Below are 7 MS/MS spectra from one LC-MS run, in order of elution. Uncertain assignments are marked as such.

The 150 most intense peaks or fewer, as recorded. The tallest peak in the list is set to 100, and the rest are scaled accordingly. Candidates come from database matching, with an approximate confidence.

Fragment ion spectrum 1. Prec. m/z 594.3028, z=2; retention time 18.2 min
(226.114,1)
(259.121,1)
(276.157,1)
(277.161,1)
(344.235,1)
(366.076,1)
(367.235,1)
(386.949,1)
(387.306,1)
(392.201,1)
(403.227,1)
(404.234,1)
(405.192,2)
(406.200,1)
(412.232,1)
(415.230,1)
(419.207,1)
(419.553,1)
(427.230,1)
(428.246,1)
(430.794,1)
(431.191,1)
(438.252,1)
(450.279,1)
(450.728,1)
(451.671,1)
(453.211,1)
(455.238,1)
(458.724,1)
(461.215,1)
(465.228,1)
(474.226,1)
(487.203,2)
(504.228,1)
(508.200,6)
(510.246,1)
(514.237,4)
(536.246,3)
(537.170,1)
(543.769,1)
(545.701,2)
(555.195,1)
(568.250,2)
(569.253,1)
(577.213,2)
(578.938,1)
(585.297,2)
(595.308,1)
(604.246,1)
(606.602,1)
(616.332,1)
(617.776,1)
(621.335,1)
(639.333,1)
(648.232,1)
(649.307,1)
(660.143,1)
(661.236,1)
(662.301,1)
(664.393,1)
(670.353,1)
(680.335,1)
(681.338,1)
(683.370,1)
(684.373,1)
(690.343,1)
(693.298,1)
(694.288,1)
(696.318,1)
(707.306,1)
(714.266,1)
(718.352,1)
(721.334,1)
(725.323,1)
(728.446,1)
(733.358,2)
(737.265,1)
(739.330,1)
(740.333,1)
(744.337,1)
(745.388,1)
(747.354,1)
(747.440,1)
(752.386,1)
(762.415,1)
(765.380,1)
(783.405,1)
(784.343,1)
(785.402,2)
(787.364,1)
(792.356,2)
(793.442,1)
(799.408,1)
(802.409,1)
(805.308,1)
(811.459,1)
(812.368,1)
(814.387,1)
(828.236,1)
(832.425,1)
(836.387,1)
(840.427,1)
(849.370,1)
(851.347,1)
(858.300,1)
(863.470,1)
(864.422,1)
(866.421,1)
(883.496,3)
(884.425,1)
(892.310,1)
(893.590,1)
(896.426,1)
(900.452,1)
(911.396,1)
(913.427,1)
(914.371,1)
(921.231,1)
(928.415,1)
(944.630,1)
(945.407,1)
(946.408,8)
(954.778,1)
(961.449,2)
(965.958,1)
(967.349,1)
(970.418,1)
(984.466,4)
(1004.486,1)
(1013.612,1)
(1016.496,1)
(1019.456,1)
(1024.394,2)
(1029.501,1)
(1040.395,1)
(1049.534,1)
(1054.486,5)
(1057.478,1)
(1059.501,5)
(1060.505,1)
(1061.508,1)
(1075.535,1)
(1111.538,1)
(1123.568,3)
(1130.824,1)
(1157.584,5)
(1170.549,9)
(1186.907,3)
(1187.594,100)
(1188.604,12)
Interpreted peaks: y2 276.157 | y3 405.192 | y4 568.250 | y5 696.318 | y7 946.408 | y8 1059.501 | b6 783.405 | b6++ 392.201 | y7-H2O 928.415 | b6-H2O 765.380 | parent-H2O++ 585.297 | parent 1187.594 | y4 isotope 569.253 | y8 isotope 1060.505 | y8 2nd isotope 1061.508 | parent isotope 1188.604
ID: KLYSQYEEK
Confidence: 0.90
Lower-ranked matches: none

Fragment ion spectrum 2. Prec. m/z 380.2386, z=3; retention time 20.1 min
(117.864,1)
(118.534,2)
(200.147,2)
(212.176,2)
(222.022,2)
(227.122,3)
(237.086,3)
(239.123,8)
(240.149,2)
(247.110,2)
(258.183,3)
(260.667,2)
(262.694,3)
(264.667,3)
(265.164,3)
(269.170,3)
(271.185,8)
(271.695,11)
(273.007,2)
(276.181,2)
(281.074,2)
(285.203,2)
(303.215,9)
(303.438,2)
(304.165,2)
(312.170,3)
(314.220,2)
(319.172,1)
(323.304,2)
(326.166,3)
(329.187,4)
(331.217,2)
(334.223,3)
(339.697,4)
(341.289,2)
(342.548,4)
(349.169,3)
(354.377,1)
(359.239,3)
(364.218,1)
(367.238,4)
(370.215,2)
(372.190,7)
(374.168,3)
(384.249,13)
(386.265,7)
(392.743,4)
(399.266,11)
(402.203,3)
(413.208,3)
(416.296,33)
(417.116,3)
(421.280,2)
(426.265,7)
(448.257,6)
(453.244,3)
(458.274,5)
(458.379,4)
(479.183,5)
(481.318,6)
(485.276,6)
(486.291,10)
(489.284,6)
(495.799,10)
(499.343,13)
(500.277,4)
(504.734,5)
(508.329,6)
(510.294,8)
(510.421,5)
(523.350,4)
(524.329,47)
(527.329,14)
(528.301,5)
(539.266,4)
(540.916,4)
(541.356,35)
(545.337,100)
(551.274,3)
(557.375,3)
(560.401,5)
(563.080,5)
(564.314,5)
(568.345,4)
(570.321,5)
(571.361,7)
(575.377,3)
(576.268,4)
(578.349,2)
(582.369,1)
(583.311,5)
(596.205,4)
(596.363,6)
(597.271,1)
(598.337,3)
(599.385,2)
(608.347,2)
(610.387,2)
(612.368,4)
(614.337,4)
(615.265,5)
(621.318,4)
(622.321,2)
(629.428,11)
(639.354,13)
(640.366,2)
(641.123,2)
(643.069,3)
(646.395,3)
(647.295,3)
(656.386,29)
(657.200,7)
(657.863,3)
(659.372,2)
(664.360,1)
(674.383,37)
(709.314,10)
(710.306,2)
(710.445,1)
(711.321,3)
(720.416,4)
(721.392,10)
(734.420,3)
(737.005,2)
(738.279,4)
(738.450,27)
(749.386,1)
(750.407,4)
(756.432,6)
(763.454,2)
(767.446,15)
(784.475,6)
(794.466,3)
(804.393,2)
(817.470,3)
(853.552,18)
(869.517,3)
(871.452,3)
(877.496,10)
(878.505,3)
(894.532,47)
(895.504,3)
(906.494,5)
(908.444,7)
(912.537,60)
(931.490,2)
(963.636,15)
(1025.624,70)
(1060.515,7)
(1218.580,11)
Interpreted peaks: y2 331.217 | y4 541.356 | y4++ 271.185 | y5 656.386 | y6 784.475 | y6++ 392.743 | y7 912.537 | y8 1025.624 | y8+++ 342.548 | y4-H2O 523.350 | y4-NH3 524.329 | y5-NH3 639.354 | y6-NH3 767.446 | y7-H2O 894.532 | y7-NH3 895.504 | y7-NH3++ 448.257 | b6-NH3++ 339.697 | int(QKD) 372.190
ID: IIQKDPLRR
Confidence: 0.99
Lower-ranked matches: none

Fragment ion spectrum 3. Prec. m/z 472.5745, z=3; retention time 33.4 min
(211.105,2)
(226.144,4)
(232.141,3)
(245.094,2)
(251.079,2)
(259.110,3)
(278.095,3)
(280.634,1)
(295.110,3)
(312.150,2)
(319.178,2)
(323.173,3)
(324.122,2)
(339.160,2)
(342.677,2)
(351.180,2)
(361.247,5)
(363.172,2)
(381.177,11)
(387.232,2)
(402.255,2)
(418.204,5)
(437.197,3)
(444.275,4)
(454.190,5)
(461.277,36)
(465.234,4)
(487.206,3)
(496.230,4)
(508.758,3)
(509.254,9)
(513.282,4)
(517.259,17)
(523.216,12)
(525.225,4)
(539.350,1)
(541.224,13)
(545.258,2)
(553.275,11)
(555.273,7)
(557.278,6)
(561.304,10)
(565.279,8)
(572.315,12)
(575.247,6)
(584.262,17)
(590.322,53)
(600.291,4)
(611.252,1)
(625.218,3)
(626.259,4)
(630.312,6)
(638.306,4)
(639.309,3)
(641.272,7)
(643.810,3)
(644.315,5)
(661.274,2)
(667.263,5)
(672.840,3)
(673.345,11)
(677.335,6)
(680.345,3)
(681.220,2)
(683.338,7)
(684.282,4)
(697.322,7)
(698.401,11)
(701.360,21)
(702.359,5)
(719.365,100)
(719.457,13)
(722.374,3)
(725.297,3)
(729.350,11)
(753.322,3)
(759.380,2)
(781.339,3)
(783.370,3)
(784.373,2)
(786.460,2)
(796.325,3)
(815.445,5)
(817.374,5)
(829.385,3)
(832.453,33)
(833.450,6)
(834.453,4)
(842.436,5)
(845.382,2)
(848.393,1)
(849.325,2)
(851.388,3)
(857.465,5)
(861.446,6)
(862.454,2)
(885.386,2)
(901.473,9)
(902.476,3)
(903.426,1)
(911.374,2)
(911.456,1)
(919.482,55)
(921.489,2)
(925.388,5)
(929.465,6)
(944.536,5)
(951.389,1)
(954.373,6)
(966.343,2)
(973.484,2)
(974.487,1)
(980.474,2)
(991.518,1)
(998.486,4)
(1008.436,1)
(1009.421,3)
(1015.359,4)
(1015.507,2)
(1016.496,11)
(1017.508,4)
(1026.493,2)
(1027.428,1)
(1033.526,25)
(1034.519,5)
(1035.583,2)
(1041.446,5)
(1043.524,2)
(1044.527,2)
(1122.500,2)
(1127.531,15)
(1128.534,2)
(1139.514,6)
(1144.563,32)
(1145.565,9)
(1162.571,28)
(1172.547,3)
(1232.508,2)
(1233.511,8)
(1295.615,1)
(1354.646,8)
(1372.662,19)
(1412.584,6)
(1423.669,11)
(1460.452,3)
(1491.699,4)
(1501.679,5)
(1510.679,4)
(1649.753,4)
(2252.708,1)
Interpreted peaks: y3 319.178 | y6 590.322 | y7 719.365 | y9 861.446 | y14++ 672.840 | b6 555.273 | b11 1026.493 | y6-H2O 572.315 | y7-H2O 701.360 | y7-H2O++ 351.180 | y7-H2O isotope 702.359 | y9 isotope 862.454
ID: AEPASVAAESLAGSR
Confidence: 0.90
Lower-ranked matches: none

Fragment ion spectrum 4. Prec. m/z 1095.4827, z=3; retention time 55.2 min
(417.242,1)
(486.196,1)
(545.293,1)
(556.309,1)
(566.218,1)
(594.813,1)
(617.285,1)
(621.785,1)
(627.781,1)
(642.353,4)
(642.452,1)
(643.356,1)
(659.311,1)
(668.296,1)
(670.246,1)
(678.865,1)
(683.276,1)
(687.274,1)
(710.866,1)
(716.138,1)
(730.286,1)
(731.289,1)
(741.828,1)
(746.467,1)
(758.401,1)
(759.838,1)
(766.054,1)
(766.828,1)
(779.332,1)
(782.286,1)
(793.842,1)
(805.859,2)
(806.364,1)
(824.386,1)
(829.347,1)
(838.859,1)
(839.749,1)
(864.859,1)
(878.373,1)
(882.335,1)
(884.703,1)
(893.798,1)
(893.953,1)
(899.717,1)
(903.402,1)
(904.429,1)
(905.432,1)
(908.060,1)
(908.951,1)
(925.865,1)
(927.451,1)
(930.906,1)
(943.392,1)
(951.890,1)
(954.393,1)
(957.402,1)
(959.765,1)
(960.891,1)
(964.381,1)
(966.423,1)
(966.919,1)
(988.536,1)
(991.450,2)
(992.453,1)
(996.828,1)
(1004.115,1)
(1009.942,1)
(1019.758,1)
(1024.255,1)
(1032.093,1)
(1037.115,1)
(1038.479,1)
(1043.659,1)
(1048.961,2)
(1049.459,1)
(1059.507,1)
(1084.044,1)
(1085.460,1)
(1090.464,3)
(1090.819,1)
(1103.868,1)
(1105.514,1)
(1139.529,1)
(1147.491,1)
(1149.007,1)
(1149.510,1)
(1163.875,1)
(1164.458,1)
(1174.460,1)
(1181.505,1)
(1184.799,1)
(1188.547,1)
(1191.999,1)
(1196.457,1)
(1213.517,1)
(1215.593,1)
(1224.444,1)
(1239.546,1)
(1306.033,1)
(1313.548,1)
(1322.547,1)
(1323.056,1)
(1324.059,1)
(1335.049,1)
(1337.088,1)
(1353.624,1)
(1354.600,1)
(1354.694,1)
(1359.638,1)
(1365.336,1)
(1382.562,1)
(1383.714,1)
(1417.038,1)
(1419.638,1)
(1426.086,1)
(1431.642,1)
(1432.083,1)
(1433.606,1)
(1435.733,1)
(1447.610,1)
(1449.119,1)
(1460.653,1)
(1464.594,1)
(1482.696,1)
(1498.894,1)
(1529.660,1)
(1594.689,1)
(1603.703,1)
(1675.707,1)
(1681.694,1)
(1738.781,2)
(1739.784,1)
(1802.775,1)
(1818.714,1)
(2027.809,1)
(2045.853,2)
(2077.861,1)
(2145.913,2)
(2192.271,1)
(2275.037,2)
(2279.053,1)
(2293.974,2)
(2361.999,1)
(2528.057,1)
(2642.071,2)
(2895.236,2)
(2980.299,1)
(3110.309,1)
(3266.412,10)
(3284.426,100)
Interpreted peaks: y3 417.242 | y4 545.293 | y5 642.353 | y7 904.429 | y8 991.450 | y10 1239.546 | y11 1353.624 | y12++ 741.828 | y13++ 805.859 | y15 1738.781 | y18++ 1048.961 | y20++ 1149.007 | y25++ 1447.610 | b6 617.285 | b10 1059.507 | b11 1188.547 | b13 1431.642 | b15 1603.703 | b17 1802.775 | b18++ 966.423 | b19 2045.853 | b21 2293.974 | b21++ 1147.491 | b23 2528.057 | b28 3110.309 | y8-CH4SO 927.451 | y11-H2O++ 668.296 | b14-NH3 1529.660 | b15-NH3++ 793.842 | b16-NH3++ 829.347 | b18-H2O++ 957.402 | b24-NH3++ 1313.548 | b26-NH3++ 1426.086 | parent 3284.426 | y5 isotope 643.356 | y13++ isotope 806.364 | y7 isotope 905.432 | b18++ isotope 966.919 | y8 isotope 992.453 | y18++ isotope 1049.459 | y20++ isotope 1149.510 | y15 isotope 1739.784
ID: AGVYPEKDQAENEDGAQENTFSM[+15.9949]DPQLER
Confidence: 0.90
Lower-ranked matches: none

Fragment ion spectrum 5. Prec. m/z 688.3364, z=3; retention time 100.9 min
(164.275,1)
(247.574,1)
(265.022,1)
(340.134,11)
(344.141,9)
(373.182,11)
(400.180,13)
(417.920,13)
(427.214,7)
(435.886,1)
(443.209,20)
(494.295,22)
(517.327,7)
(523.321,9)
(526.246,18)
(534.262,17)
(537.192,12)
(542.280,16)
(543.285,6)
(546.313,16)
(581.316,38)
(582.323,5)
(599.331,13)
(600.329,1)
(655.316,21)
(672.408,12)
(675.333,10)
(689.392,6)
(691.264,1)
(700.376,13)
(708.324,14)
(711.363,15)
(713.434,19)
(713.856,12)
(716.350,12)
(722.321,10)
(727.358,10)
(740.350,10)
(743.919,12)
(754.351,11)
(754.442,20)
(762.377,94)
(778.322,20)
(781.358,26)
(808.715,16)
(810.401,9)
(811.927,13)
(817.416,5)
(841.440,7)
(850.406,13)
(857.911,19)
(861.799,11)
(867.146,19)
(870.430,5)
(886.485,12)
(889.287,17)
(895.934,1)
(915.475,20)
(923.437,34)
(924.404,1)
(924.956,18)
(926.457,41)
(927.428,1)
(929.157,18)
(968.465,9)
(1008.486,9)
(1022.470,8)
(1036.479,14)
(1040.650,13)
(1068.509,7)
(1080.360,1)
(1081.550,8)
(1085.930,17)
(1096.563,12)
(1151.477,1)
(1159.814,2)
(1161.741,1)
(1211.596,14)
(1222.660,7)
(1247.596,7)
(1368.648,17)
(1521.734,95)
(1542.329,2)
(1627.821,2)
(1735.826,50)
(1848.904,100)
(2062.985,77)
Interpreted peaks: y11 1521.734 | y13 1735.826 | y14 1848.904 | y14++ 924.956 | b4 443.209 | b5 542.280 | y7-CH4SO 915.475 | b5 isotope 543.285
ID: DVLDVYIEHRLMM[+15.9949]EQR
Confidence: 0.35
Lower-ranked matches: DVLDVYIEHRLM[+15.9949]MEQR, probability 0.20

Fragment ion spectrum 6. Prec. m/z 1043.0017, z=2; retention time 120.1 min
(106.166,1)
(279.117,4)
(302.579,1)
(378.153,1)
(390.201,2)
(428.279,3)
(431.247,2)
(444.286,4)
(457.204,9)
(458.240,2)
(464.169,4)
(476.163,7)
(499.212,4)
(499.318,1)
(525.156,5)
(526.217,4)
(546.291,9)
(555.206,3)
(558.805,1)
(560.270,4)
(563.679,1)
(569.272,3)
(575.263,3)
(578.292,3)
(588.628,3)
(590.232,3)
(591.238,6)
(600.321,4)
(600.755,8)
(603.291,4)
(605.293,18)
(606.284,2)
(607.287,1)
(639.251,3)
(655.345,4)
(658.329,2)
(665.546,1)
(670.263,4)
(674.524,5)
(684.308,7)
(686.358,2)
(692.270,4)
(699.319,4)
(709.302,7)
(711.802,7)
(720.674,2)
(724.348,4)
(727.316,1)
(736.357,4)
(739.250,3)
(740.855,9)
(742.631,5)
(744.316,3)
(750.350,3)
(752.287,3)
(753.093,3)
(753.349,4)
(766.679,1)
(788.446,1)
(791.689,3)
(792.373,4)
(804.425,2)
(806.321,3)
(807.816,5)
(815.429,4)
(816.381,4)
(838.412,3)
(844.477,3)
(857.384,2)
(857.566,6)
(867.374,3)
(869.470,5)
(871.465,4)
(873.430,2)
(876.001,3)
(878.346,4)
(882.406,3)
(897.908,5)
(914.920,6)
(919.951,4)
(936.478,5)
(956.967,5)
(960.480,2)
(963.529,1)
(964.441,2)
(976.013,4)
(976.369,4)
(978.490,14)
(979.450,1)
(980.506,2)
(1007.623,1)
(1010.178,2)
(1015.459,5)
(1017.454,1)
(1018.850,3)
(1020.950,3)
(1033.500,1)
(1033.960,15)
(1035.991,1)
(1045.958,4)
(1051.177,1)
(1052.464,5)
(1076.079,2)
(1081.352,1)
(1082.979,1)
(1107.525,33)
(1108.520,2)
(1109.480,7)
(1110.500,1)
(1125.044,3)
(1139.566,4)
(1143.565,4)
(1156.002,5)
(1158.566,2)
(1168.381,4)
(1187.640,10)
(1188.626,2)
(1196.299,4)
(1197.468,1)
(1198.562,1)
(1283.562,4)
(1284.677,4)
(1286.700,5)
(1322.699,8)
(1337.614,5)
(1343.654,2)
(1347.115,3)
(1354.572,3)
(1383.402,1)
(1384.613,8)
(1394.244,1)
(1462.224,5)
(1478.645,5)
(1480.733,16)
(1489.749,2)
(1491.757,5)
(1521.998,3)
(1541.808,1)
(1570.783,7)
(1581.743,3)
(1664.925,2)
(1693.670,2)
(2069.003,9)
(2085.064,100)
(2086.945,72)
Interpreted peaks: y6 603.291 | y7 750.350 | y10 1107.525 | y13 1480.733 | y13++ 740.855 | y14 1581.743 | b6 605.293 | b8 815.429 | b9 978.490 | b9-H2O 960.480 | y10 isotope 1108.520
ID: GLGEFTPLYPM[+15.9949]LFGGGQER
Confidence: 0.90
Lower-ranked matches: none

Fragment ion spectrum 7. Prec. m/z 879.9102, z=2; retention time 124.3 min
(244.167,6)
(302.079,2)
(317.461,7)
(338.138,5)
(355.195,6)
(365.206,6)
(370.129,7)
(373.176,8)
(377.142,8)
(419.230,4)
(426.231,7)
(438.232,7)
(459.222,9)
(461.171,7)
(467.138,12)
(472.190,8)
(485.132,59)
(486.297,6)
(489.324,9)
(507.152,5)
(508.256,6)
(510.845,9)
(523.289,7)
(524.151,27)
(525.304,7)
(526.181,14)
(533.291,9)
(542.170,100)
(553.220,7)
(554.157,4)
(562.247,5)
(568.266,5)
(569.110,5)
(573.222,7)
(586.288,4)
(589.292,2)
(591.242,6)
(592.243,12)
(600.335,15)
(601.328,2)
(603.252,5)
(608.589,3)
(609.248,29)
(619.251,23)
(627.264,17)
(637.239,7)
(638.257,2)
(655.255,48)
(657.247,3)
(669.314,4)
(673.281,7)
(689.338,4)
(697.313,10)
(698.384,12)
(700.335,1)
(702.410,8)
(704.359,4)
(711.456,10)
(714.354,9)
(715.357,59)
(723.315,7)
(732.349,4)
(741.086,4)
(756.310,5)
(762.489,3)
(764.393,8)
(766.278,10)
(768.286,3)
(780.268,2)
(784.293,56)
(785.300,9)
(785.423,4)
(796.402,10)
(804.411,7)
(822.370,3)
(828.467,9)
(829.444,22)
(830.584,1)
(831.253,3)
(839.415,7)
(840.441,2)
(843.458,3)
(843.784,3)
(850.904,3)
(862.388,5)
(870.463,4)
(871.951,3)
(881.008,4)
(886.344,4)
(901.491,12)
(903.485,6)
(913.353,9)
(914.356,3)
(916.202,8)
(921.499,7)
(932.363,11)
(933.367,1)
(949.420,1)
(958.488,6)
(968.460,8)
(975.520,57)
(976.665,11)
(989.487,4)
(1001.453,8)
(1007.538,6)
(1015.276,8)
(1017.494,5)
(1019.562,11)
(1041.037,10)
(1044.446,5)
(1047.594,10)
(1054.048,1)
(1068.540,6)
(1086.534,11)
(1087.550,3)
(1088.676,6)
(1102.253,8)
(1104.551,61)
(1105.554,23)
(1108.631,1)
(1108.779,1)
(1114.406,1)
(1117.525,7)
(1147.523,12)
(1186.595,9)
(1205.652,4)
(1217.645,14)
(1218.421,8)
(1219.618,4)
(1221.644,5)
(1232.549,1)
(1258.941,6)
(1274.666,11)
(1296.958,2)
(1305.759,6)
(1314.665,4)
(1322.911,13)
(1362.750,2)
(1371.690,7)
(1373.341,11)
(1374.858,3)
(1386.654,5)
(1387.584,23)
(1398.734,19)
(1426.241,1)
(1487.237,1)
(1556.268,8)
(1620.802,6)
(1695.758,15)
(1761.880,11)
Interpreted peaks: y2 244.167 | y4 486.297 | y5 600.335 | y6 715.357 | y8 975.520 | y9 1104.551 | y10 1217.645 | y11 1274.666 | b3 370.129 | b5 542.170 | b6 655.255 | b7 784.293 | b9 1044.446 | y3-H2O 355.195 | y8-NH3 958.488 | y9-H2O 1086.534 | y12-H2O 1371.690 | b4-H2O 467.138 | b6-H2O 637.239 | b7-H2O 766.278 | b8-H2O 913.353 | a6 627.264 | a7 756.310 | b7 isotope 785.300 | b8-H2O isotope 914.356 | y9 isotope 1105.554
ID: [-17.0265]-QEEDGLEFLDNLEPK
Confidence: 0.99
Lower-ranked matches: none

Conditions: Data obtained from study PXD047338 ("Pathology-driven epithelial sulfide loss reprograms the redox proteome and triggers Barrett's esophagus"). The sample under study is from Homo sapiens. The sample: material: esophageal biopsy. Digested with trypsin. Data acquired on timsTOF Pro 2.